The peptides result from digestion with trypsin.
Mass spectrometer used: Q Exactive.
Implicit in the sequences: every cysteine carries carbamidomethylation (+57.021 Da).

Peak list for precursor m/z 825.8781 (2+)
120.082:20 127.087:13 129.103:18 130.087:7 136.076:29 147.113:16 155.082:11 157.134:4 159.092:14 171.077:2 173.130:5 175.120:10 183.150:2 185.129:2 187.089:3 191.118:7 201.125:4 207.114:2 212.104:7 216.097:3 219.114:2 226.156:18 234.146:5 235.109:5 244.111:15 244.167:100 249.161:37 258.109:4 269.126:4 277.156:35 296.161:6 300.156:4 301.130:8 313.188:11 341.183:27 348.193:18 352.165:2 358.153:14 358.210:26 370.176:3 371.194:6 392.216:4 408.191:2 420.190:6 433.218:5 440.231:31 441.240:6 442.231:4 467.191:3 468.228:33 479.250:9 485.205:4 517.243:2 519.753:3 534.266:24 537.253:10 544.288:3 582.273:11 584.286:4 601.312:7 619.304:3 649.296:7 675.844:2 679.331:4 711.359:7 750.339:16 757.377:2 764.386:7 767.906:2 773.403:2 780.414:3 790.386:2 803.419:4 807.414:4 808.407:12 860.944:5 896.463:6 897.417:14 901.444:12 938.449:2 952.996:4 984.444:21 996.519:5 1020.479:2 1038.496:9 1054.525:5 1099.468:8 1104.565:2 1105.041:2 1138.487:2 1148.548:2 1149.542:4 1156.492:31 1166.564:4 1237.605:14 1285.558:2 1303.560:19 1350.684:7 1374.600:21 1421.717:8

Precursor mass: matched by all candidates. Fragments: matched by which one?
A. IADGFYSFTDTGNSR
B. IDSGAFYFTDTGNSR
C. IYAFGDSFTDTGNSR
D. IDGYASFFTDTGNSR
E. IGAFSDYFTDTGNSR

IYAFGDSFTDTGNSR, option C. In terms of matched b and y ions, the counts are 9 for A, 6 for B, 13 for C, 6 for D and 6 for E.

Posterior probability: 99%
Fragment assignments: 120.08 imm. F, 136.08 imm. Y, 175.12 y1, 249.16 a2, 277.16 b2, 348.19 b3, 433.22 y4, 517.24 y5-NH3, 534.27 y5, 649.30 y6, 750.34 y7, 897.42 y8, 984.44 y9, 1099.47 y10, 1138.49 y11-H2O, 1156.49 y11, 1285.56 y12-H2O, 1303.56 y12, 1374.60 y13